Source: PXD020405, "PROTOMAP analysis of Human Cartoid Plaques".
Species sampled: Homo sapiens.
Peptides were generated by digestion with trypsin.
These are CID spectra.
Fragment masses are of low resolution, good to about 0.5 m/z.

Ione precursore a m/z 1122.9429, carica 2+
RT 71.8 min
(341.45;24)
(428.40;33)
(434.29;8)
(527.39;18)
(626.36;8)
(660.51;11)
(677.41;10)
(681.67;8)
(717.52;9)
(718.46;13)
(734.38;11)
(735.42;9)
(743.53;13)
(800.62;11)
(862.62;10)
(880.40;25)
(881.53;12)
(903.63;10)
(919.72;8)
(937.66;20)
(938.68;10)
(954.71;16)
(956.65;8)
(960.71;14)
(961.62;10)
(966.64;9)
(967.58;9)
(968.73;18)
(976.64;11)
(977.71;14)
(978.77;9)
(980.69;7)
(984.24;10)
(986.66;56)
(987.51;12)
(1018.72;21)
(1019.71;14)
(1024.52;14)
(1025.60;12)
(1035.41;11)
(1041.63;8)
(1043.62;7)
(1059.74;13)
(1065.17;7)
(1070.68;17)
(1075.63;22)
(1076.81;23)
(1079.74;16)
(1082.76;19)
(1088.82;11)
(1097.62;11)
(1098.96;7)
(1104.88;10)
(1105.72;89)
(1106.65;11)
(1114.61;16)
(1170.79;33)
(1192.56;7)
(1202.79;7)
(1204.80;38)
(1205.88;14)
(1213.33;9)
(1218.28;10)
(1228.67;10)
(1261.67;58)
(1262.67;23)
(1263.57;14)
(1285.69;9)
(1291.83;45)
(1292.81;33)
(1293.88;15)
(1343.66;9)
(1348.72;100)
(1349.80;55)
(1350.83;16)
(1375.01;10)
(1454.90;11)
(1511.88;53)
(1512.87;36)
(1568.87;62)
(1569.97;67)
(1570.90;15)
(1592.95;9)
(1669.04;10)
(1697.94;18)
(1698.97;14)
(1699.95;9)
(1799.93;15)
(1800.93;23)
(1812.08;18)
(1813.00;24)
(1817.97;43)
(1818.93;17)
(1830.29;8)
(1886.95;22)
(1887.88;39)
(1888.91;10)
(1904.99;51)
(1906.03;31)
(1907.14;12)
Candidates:
  C[+57.0215]IC[+57.0215]NEGYSGEDC[+57.0215]SE[+57.0215]VSPPK [weak, 45%]
  C[+57.0215]IC[+57.0215]NEGYSGED[+57.0215]C[+57.0215]SEVSPPK [very weak, 25%]
  C[+57.0215]IC[+57.0215]NEGYSGE[+57.0215]DC[+57.0215]SEVSPPK [very weak, 5%]
  something else [very weak, 25%]
The doubt is over which residue is modified.
Peaks accounted for for the leading candidate:
341.45	y3 +PPK
428.40	y4 +S
527.39	y5 +V
800.62	y7 +SE[+57.0215]
960.71	y8 +C[+57.0215]
1075.63	y9 +D
1204.80	y10 +E
1261.67	y11 +G
1348.72	y12 +S
1511.88	y13 +Y
1568.87	y14 +G
1697.94	y15 +E
1812.08	y16 +N
986.66	y17^2 +C[+57.0215]
434.29	b3 +C[+57.0215]IC[+57.0215]
677.41	b5 +NE
734.38	b6 +G
1041.63	b9 +YSG
1170.79	b10 +E
1285.69	b11 +D
1817.97	b15
1904.99	b16 +S
660.51	b5-NH3
717.52	b6-NH3
880.40	b7-NH3
966.64	b8-H2O
967.58	b8-NH3
1024.52	b9-NH3
1799.93	b15-H2O
1800.93	b15-NH3
1886.95	b16-H2O
1887.88	b16-NH3
956.65	a8
881.53	b7-NH3 isotope
961.62	y8 isotope
1205.88	y10 isotope
1262.67	y11 isotope
1349.80	y12 isotope
1512.87	y13 isotope
1569.97	y14 isotope
1698.97	y15 isotope
1813.00	y16 isotope
1818.93	b15 isotope
1888.91	b16-NH3 isotope
1906.03	b16 isotope